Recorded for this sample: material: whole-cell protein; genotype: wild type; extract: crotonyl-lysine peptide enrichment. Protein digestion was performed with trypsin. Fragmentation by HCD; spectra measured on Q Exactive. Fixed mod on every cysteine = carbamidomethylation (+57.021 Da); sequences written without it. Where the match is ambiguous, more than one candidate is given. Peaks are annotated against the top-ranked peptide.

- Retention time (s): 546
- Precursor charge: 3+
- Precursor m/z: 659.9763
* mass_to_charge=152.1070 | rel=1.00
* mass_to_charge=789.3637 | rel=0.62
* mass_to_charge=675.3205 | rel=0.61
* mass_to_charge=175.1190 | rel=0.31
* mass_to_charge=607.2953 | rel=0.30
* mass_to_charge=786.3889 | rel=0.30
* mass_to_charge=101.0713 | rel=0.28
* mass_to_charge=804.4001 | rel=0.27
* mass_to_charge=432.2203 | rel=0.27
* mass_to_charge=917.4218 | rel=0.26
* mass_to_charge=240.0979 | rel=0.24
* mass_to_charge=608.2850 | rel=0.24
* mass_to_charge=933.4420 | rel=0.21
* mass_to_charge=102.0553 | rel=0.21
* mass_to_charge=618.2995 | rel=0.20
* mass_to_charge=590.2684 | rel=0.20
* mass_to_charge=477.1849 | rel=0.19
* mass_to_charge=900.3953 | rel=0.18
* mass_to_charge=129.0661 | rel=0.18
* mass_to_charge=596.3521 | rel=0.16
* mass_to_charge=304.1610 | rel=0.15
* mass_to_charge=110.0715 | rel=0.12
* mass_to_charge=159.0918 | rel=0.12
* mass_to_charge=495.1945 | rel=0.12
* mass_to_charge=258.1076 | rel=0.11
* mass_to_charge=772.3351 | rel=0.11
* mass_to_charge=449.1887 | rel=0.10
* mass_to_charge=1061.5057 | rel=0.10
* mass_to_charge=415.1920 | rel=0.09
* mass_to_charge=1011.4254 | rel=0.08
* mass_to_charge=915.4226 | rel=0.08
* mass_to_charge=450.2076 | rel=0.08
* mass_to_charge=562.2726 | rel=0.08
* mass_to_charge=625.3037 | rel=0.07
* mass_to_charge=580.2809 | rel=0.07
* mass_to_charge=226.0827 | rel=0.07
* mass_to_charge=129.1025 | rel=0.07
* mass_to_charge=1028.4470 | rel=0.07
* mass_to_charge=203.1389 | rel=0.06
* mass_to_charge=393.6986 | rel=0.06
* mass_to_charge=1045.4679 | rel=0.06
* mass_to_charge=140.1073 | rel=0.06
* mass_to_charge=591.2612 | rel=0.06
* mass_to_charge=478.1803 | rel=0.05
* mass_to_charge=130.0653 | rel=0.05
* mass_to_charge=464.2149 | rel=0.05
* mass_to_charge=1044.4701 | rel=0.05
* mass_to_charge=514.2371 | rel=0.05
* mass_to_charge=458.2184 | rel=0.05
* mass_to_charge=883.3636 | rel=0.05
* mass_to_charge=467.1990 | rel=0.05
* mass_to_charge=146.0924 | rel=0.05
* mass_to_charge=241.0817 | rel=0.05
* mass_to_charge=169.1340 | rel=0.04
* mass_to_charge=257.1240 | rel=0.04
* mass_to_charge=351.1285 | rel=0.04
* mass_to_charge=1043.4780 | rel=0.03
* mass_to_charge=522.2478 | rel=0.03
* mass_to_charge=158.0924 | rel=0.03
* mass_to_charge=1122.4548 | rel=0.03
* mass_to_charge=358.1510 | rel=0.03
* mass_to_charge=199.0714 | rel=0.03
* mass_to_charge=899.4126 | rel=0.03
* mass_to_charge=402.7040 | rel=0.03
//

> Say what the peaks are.
- y6, 789.3637
- y5, 675.3205
- y1, 175.1190
- b6-H2O, 786.3889
- immonium Q, 101.0713
- b6, 804.4001
- y3, 432.2203
- y7, 917.4218
- int EQ-H2O, 240.0979
- b5, 608.2850
- b7, 933.4420
- a1, 102.0553
- y4, 618.2995
- b5-H2O, 590.2684
- b4-H2O, 477.1849
- y7-NH3, 900.3953
- y2, 304.1610
- immonium H, 110.0715
- immonium W, 159.0918
- b4, 495.1945
- int EQ, 258.1076
- y6-NH3, 772.3351
- b8, 1061.5057
- y3-NH3, 415.1920
- y7-H2O^2, 450.2076
- a5, 580.2809
- b2-H2O, 226.0827
- y8-NH3, 1028.4470
- b6-H2O^2, 393.6986
- b8-NH3 isotope, 1045.4679
- b8-NH3, 1044.4701
- y8-H2O^2, 514.2371
- b7-H2O^2, 458.2184
- a4, 467.1990
- int QQ, 257.1240
- b8-H2O^2, 522.2478
- y1-NH3, 158.0924
- int NGW, 358.1510
- y7-H2O, 899.4126
- b6^2, 402.7040

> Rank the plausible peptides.
ENNHLK(+68.03)EQQNGWQER [99%]

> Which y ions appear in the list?
y1, y2, y3, y4, y5, y6 and y7.

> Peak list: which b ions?
b4, b5, b6, b7 and b8.